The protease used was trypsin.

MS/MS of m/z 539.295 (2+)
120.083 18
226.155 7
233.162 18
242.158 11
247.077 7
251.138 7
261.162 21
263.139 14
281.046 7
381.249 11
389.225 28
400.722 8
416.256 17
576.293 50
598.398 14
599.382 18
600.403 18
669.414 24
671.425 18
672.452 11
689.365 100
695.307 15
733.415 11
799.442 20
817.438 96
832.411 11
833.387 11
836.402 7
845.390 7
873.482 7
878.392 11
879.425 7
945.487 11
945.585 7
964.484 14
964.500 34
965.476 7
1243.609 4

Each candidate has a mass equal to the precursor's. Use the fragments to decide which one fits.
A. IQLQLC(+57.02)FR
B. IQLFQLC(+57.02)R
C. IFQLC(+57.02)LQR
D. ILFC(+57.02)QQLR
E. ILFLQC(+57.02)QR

C fits best. How many b and y ions match? 1 for A, 2 for B, 7 for C, 2 for D and 1 for E.

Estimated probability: 0.99
Peak identities:
y3	416.26
y4	576.29
y5	689.37
y6	817.44
y7	964.50
b2	261.16
b3	389.23
a2	233.16
F immonium	120.08